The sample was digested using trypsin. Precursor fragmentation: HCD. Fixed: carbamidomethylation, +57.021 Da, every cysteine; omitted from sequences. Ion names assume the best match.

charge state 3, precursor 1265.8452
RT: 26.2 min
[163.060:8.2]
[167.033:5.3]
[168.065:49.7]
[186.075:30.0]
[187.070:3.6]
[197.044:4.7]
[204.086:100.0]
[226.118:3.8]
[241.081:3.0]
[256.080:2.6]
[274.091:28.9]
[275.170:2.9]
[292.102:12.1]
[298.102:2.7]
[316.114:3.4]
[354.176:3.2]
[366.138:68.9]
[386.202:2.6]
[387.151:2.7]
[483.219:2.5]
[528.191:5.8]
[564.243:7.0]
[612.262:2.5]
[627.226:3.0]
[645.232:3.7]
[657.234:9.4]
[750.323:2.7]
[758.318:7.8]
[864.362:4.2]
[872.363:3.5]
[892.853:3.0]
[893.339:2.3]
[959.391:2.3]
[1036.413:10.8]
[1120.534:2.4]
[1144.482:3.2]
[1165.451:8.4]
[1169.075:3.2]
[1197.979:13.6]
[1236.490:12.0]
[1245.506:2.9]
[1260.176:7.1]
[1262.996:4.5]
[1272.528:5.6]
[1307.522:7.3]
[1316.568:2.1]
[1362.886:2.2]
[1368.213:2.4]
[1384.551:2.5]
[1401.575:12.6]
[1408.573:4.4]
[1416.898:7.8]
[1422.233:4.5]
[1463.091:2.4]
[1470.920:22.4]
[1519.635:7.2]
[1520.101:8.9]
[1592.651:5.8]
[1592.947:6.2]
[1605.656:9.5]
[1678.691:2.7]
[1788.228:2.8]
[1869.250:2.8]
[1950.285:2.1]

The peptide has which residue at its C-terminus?
Lysine (K)

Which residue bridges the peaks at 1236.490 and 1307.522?
gap=71.032; residue=alanine (A); residue mass=71.037

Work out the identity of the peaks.
275.170: y(2), 564.243: y(4), 750.323: y(5), 864.362: y(6), 1036.413: y(8), 1165.451: y(9), 1236.490: y(10), 1307.522: y(11), 1408.573: y(12), 1197.979: y(20)++, 316.114: b(3), 645.232: b(6), 758.318: b(7), 872.363: b(8), 959.391: b(9), 1144.482: b(11), 1272.528: b(12), 1401.575: b(13), 386.202: y(3)-H2O, 241.081: b(2)-H2O, 298.102: b(3)-H2O, 627.226: b(6)-H2O, 1384.551: b(13)-NH3, 1260.176: p-NH3+++, 354.176: PQQ internal, 387.151: QEE internal, 483.219: QQEP internal, 612.262: PQQEE internal

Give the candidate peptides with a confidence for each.
EEGEEAINSGQQEPQQEESCQTAAEGDNWCEQK [99%]